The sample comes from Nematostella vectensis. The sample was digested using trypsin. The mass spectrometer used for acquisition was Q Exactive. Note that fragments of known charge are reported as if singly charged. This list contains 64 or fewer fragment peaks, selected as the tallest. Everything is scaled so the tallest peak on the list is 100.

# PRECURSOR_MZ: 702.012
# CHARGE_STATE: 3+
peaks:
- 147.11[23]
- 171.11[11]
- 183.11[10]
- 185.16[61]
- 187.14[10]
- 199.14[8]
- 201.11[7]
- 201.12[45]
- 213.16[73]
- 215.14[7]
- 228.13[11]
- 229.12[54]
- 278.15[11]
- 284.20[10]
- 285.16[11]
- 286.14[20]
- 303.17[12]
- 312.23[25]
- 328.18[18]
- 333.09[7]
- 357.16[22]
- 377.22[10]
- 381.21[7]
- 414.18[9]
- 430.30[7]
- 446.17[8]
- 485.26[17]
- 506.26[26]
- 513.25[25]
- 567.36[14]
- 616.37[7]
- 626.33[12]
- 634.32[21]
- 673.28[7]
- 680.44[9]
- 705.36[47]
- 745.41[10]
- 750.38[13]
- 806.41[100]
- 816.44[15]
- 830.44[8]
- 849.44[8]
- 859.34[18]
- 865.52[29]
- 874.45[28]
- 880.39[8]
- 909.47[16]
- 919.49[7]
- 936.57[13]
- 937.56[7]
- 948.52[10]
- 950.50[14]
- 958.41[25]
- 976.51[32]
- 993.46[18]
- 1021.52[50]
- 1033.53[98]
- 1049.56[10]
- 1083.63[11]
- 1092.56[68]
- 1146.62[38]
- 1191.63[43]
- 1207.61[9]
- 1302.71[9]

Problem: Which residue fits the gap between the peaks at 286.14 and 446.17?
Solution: For a gap of 160.03, the match is cysteine (C) with carbamidomethylation, with residue mass 160.03.

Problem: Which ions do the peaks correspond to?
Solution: {"806.41": "y7", "1033.53": "y10", "705.36": "y6", "1146.62": "y11", "976.51": "y9", "506.26": "y4", "958.41": "b9", "513.25": "int PMQGV", "147.11": "y1", "357.16": "int PMQ", "634.32": "y5", "286.14": "b3", "859.34": "b8", "626.33": "int PMQGVI", "285.16": "int QGV", "278.15": "y2", "228.13": "int IGG", "377.22": "y3", "414.18": "int PMQG", "1302.71": "y13", "446.17": "b4", "919.49": "y8"}

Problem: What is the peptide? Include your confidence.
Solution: GDIC(cam)PMQGVIGGITAQEVMK
Match confidence: 99%

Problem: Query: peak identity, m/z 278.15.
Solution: For m/z 278.15, the assignment is y2: the last 2 residues (MK), charge 1+.